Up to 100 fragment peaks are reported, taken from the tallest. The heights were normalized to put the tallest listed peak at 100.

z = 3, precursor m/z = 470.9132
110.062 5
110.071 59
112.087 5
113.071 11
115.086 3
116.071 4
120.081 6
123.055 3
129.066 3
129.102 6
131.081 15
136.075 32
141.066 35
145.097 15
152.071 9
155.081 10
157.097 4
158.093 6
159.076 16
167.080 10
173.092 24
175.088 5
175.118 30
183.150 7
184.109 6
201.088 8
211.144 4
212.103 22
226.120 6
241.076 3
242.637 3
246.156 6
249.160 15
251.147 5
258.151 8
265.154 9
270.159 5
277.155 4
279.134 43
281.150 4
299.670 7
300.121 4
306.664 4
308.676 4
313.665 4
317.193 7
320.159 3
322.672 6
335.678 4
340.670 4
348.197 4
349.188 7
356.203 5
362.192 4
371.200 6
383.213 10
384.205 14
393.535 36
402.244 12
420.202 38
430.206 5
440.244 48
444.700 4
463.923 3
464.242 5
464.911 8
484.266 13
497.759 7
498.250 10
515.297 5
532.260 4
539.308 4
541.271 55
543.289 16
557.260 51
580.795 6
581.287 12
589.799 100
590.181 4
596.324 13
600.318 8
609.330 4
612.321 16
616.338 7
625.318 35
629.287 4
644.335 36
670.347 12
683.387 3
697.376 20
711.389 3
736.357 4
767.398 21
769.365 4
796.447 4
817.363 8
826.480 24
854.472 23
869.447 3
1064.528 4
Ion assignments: immonium H at 110.071, immonium R-NH3 at 112.087, y1-NH3 at 158.093, y1 at 175.118, y2 at 246.156, y5++ at 279.134, b6-H2O++ at 313.665, y3 at 317.193, b6++ at 322.672, y6++ at 335.678, b7-H2O++ at 362.192, b7++ at 371.200, y7++ at 384.205, y4 at 420.202, b4 at 430.206, parent-H2O+++ at 464.911, a5 at 515.297, b5 at 543.289, y5 at 557.260, a6 at 616.338, b6 at 644.335, y6 at 670.347, y7 at 767.398, a8 at 826.480, b8 at 854.472
Sequence: TRDGLTPLHCAAR (confidence 0.99)
PTMs: none
Precursor mass error: -1.4 ppm
Share of listed intensity explained: 34%

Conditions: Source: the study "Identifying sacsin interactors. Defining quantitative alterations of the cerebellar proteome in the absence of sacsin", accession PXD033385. Species in the dataset: Homo sapiens and Mus musculus. The protease used was trypsin. The experiment used HCD for fragmentation.